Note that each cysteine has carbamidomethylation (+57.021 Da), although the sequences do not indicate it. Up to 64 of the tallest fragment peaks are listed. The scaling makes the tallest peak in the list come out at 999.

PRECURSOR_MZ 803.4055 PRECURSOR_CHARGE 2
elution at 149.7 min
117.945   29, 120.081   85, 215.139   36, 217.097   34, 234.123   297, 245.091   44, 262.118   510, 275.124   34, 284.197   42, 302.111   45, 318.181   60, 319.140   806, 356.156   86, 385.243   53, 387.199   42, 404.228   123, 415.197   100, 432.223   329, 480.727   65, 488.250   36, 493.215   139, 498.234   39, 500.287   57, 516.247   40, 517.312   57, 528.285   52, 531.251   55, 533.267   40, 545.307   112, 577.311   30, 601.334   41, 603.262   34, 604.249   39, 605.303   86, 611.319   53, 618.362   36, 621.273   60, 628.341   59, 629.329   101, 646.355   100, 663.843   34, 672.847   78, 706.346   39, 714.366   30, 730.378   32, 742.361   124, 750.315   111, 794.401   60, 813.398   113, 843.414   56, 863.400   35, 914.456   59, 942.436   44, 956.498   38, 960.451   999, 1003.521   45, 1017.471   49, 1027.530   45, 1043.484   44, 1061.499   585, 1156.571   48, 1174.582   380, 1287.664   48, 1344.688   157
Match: NFGLLTPIEQHHAE 99%
Modified residues: none; Calculated monoisotopic mass: 1604.7947 Da; Precursor mass error: +1.1 ppm; Matched intensity: 87%; Bond coverage: 10 of 13; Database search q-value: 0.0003; Neutral mass: 1604.796 Da; Peptide ends: one end was not made by the enzyme; Residues the ladder does not order: N1-F2, H12-E14
Interpreted peaks:
mz,ion
120.081,immonium F
215.139,internal LT
234.123,a2+
245.091,b2-NH3+
262.118,b2+
275.124,internal HH
284.197,internal GLL
302.111,b3-NH3+
318.181,internal FGL
319.140,b3+
356.156,y3+
385.243,internal GLLT
404.228,a4+
415.197,b4-NH3+
432.223,b4+
480.727,y8++
493.215,y4+
517.312,a5+
528.285,b5-NH3+
531.251,y9++
545.307,b5+
603.262,y5-H2O+
604.249,y5-NH3+
605.303,internal PIEQH
618.362,a6+
621.273,y5+
628.341,b6-H2O+
629.329,b6-NH3+
646.355,b6+
663.843,y12-H2O++
672.847,y12++
742.361,internal PIEQHH
750.315,y6+
794.401,prec-H2O++
863.400,y7+
942.436,y8-H2O+
960.451,y8+
1043.484,y9-H2O+
1061.499,y9+
1156.571,y10-H2O+
1174.582,y10+
1287.664,y11+
1344.688,y12+

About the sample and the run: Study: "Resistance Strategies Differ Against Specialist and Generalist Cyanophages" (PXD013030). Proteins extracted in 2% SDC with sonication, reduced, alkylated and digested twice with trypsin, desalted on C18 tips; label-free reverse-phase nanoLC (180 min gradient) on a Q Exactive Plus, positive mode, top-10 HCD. The sample: organism: Synechococcus; treatment: cyanophage infection. Digestion enzyme: trypsin. Fragment ions were generated by HCD.